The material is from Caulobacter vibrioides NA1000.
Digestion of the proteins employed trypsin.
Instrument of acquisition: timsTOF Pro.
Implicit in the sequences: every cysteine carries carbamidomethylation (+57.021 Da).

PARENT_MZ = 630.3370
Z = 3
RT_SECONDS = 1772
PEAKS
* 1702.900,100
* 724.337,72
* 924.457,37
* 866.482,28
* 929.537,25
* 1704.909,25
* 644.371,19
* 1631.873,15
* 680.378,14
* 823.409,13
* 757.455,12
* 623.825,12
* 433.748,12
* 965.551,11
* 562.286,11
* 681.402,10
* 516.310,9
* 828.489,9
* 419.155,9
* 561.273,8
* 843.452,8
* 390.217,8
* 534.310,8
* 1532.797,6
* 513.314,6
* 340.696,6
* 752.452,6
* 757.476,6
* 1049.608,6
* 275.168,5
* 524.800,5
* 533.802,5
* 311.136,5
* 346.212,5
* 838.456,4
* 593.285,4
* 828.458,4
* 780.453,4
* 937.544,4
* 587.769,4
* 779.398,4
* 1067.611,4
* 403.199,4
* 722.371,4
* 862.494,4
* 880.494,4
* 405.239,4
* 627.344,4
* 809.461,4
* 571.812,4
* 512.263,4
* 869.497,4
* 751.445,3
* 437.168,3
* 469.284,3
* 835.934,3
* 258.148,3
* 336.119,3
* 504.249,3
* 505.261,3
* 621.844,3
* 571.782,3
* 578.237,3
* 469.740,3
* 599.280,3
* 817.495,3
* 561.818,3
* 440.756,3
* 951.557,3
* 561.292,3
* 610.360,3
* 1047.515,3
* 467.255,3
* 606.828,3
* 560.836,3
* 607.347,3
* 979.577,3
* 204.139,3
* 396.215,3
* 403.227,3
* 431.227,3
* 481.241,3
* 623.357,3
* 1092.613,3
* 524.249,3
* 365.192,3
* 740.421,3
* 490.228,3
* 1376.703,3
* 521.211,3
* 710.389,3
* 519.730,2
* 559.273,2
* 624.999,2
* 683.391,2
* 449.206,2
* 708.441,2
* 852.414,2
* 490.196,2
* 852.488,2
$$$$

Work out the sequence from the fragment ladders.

For precursor m/z 630.3370 and charge 3+: neutral mass 1887.989 Da.

For the y series, read from the C-terminus and start from water plus a proton (19.018):
y? 390.217: +371.199 = a gap, left open
y? 504.249: +114.032 = N
y? 561.273: +57.024 = G
y? 724.337: +163.064 = Y
y? 823.409: +99.072 = V
y? 924.457: +101.048 = T
y? 1376.703: +452.246 = a gap, left open
y? 1532.797: +156.094 = R
y? 1631.873: +99.076 = V
y? 1702.900: +71.027 = A
Subtract the last y ion from the whole peptide (MH+): 186.10 = a gap that may be W, or S + V (this step gives no order)

b ions in order from the N-terminus, measured from a proton (1.007):
b? 258.148: +257.141 = a gap that may be E + K, or R + T (this step gives no order)
b? 513.314: +255.166 = a gap that may be R + V (this step gives no order)
b? 610.360: +97.046 = P
b? 681.402: +71.042 = A
b? 809.461: +128.059 = Q
b? 866.482: +57.021 = G
b? 965.551: +99.069 = V

These singly charged ions give only part of the sequence: (186.10 Da)AVRPAQGVTVYGN(371.199 Da).

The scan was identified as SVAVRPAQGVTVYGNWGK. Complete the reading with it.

186.10 = SV (calculated 186.100)
371.199 = WGK (calculated 371.196)
Peptide mass: 1887.996 Da (calculated).

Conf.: near certain
What each peak is:
- b3, 258.148
- y3, 390.217
- b8++, 405.239
- b9++, 433.748
- y4, 504.249
- y9++, 512.263
- b5, 513.314
- internal-YGNW, 521.211
- b11-H2O++, 524.800
- b11++, 533.802
- y5, 561.273
- b6, 610.360
- b7, 681.402
- y6, 724.337
- b8, 809.461
- y7, 823.409
- b16++, 843.452
- b9, 866.482
- y8, 924.457
- b10, 965.551
- y13, 1376.703
- y14, 1532.797
- y15, 1631.873
- y16, 1702.900